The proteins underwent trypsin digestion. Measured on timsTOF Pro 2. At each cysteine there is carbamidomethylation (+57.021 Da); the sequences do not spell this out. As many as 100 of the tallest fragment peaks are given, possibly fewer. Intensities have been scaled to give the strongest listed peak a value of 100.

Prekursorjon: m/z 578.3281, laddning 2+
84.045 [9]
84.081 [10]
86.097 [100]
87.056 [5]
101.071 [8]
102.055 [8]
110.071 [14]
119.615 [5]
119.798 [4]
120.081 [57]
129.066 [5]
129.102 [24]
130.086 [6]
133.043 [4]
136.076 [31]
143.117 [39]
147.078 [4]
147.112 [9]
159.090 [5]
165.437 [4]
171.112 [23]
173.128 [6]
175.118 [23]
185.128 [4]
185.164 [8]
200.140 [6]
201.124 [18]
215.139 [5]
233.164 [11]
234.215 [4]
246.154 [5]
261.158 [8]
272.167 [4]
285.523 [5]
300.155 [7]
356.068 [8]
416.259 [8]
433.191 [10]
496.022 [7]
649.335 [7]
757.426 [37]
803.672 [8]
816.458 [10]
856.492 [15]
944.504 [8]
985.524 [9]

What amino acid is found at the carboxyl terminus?
That is arginine (R).

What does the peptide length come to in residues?
Residues: 10.

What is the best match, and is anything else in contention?
- GIEVNQVQIR | 0.99

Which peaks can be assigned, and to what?
imm. E-H2O at 84.045, imm. L/I at 86.097, imm. N at 87.056, imm. Q at 101.071, imm. E at 102.055, a2 at 143.117, b2 at 171.112, y1 at 175.118, b3 at 300.155, y3 at 416.259, y6 at 757.426, y7 at 856.492, y8 at 985.524

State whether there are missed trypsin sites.
Missed cleavages: none.

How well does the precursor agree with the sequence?
The error is +0.8 ppm, given a calculated m/z of 578.3277.

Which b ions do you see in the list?
b2 and b3.

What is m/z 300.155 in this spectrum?
m/z 300.155 is identified as b3, representing the first 3 residues (GIE), charge 1+.